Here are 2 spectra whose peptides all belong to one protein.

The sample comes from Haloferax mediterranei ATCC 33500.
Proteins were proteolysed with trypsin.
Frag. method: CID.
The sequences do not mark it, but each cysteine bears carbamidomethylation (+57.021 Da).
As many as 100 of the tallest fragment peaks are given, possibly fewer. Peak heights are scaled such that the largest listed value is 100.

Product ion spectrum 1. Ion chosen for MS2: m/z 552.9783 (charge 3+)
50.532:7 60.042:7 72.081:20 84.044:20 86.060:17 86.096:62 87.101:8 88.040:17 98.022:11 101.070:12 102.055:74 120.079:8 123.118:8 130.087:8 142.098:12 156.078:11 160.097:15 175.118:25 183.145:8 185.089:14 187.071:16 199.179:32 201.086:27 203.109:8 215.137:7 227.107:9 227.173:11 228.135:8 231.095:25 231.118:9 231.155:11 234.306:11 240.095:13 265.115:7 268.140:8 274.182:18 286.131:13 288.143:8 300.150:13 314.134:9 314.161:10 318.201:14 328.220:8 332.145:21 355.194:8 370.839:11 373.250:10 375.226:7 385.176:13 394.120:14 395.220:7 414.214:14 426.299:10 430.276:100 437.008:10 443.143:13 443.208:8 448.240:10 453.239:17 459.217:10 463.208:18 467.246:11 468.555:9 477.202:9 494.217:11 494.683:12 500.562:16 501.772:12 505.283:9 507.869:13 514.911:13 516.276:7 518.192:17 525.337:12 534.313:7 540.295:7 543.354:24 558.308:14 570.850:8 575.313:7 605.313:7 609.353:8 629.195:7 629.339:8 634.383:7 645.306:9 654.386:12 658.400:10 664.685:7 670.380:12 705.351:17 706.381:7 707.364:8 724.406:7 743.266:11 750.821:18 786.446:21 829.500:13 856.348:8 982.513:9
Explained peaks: {"72.081": "immonium V", "84.044": "immonium E-H2O", "86.096": "immonium L/I", "87.101": "immonium L/I M+1", "102.055": "immonium E", "175.118": "y_1", "199.179": "a_2", "227.173": "b_2", "274.182": "y_2", "314.134": "internal TET-H2O", "328.220": "b_3", "332.145": "internal TET", "373.250": "y_3", "430.276": "y_4", "443.208": "internal IAEE", "540.295": "b_5-H2O", "543.354": "y_5", "558.308": "b_5", "707.364": "y_13-NH3++", "724.406": "b_7-H2O", "786.446": "y_7", "982.513": "b_9-H2O"}
Sequence: LLTETIAEENLGVVR
Est. probability: 99%

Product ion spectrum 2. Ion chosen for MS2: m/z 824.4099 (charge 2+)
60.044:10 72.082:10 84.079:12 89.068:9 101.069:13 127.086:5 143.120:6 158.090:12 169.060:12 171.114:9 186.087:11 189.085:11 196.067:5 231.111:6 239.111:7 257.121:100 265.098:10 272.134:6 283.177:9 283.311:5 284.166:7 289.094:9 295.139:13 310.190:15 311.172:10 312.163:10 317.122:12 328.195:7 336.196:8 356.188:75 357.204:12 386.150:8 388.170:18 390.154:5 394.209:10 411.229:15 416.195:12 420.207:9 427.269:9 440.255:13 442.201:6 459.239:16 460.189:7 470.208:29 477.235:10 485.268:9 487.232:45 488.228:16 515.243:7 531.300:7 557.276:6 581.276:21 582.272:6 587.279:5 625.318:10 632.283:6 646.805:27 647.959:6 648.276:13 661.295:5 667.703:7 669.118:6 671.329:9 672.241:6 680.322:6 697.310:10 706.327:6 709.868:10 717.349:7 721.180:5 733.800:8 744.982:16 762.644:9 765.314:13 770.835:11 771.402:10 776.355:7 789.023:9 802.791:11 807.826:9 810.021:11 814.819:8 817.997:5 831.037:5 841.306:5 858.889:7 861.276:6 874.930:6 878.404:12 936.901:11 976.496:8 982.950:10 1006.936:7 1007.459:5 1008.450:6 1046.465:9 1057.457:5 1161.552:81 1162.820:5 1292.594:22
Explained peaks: {"60.044": "immonium S", "72.082": "immonium V", "158.090": "a_2", "169.060": "b_2-NH3", "171.114": "internal AV", "186.087": "b_2", "239.111": "b_3-H2O", "257.121": "b_3", "272.134": "y_2-NH3", "328.195": "a_4", "356.188": "b_4", "416.195": "internal NAVM", "420.207": "y_3", "459.239": "a_5", "470.208": "b_5-NH3", "487.232": "b_5", "581.276": "y_10++", "632.283": "y_5-H2O", "646.805": "y_11++", "671.329": "b_7", "765.314": "y_6", "878.404": "y_7", "1161.552": "y_10", "1292.594": "y_11"}
Sequence: ANAVMPSVIDTEMNR
Est. probability: 90%

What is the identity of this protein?
Glucose 1-dehydrogenase (ywfD1, I3R7E8).

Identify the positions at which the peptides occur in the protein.
LLTETIAEENLGVVR (163-177), ANAVMPSVIDTEMNR (178-192).

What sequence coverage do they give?
The sequence coverage is 30 of 235 residues, equal to 13%.